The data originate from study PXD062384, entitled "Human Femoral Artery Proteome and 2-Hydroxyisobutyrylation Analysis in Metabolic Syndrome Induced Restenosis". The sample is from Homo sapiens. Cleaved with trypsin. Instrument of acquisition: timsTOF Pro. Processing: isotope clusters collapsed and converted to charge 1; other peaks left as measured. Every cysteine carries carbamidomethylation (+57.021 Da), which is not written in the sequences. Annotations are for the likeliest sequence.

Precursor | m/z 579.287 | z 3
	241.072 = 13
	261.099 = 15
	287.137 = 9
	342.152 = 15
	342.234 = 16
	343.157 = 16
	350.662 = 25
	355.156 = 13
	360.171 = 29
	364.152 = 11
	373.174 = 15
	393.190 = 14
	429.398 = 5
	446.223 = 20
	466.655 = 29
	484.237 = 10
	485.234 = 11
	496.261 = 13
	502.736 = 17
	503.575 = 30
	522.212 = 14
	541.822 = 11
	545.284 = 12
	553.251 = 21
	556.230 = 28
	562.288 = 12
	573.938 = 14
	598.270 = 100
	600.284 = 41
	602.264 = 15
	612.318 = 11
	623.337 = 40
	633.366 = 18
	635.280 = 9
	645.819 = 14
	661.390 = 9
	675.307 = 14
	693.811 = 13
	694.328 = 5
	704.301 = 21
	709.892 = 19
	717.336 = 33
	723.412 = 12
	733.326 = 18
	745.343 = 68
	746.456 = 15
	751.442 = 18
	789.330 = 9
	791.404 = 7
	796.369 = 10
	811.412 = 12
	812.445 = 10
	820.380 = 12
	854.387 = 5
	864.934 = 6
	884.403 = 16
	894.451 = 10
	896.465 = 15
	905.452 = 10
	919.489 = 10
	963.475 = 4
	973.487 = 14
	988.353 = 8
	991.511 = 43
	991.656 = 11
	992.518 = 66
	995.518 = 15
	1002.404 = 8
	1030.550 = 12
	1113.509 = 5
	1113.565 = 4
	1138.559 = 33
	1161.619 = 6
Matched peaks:
m/z 623.337: y5
m/z 894.451: y8 +N(deam)GV
m/z 991.511: y9 +P
m/z 496.261: y9++
m/z 1138.559: y10 +F
m/z 484.237: b4
m/z 598.270: b5 +N
m/z 745.343: b6 +F
m/z 373.174: b6++
m/z 1113.509: b10
m/z 973.487: y9-H2O
m/z 364.152: int. TDF
Top candidate: AHFQNFPN(deam)GVTDFIK
Estimated confidence: 60%
Lower-ranked matches: another sequence or form (confidence 40%)
Observed mass: 1734.839 Da